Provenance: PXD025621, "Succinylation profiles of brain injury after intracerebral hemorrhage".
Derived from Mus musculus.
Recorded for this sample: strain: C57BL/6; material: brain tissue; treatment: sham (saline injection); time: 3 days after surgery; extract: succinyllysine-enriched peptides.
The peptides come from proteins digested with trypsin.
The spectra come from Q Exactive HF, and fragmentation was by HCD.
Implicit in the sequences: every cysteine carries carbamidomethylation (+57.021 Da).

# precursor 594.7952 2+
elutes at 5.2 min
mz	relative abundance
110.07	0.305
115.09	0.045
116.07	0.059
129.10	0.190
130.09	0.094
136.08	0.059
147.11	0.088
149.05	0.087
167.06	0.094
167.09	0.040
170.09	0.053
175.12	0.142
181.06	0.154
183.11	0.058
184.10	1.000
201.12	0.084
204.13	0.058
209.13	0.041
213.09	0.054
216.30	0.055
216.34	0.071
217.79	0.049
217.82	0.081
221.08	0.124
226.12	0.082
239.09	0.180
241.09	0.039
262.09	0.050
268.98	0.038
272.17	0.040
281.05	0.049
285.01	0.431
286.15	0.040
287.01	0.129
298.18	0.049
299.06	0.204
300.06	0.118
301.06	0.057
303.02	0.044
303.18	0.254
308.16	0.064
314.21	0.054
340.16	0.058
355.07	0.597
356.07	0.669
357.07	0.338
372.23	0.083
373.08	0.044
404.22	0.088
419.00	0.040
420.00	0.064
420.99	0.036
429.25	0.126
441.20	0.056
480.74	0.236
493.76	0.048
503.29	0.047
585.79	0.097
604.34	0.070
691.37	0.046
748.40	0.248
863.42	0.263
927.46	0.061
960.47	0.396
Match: K(+100.02)PDGSTVTQR, probability 99%
Mods: succinylation on K1 | Molecular formula: C48H81N15O20 | Error: -2.0 ppm | Bonds covered: 8 of 9 | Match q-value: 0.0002 | Organism: Mus musculus | Measured neutral mass: 1187.576 Da | Residues whose order the peaks leave open: G4-S5
Peak labels: y1 at 175.12; a1 at 201.12; y2-NH3 at 286.15; a2 at 298.18; y2 at 303.18; b2-H2O at 308.16; y3 at 404.22; b3 at 441.20; y9²⁺ at 480.74; y4 at 503.29; p-H2O²⁺ at 585.79; y5 at 604.34; y7 at 748.40; y8 at 863.42; y9 at 960.47